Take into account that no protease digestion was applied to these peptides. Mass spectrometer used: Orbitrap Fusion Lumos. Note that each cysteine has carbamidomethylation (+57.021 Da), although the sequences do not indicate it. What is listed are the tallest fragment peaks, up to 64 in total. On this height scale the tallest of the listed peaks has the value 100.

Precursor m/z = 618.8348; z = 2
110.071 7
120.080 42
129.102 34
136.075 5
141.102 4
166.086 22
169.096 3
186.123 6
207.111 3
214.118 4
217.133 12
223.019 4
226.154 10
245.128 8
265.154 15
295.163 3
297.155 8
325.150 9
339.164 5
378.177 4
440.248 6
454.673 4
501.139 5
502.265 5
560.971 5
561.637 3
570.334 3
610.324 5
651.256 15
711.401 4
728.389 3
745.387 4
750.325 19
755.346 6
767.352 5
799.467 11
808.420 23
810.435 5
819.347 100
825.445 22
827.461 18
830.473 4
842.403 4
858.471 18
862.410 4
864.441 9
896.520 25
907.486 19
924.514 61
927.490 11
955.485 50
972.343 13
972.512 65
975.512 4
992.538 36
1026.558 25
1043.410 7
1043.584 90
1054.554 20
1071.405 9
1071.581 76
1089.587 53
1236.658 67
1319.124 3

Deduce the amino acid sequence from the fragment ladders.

Precursor m/z 618.8348 at 2+ works out to 1235.655 Da neutral mass.

Take water plus a proton (19.018) as the start and read the y series from the C-terminus:
y1 166.086: +147.068 = F
y2 265.154: +99.068 = V
y(n) 864.441: +599.287 = an open gap
y(n) 992.538: +128.097 = K
y(n) 1089.587: +97.049 = P
Subtracting the last y ion from MH+: 147.08 = F

The b ions, taken from the N-terminus, build up from a proton (1.007):
b2 245.128: +244.121 = a gap consistent with F + P, or L/I + M
b4 502.265: +257.137 = a gap consistent with E + K, or R + T
b6 745.387: +243.122 = a gap consistent with D + K, or R + S
b7 858.471: +113.084 = L/I
b8 972.512: +114.041 = N
b9 1071.581: +99.069 = V
Last b -> MH+ - H2O (whole peptide): 147.07 = F

Given the precursor mass, the b ion at 502.265 and the y ion at 864.441 break bonds that are 129.04 apart: E

Together the steps give FPKE{243.122}LNVF, with each open stretch written as its mass. L stands for leucine or isoleucine, which have the same mass.

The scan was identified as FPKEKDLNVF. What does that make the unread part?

243.122: KD, 243.122 by calculation
The peptide's calculated mass is 1235.655 Da.

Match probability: 0.99
Peaks accounted for: 1043.584 is a9 | 1071.581 is b9 | 1236.658 is precursor | 972.512 is b8 | 1089.587 is y9 | 955.485 is b8-NH3 | 120.080 is imm F | 992.538 is y8 | 166.086 is y1 | 1054.554 is b9-NH3 | 858.471 is b7 | 265.154 is y2 | 217.133 is a2 | 864.441 is y7 | 245.128 is b2 | 610.324 is precursor-NH3++ | 502.265 is b4 | 711.401 is internal PKEKDL | 830.473 is a7 | 745.387 is b6 | 975.512 is y8-NH3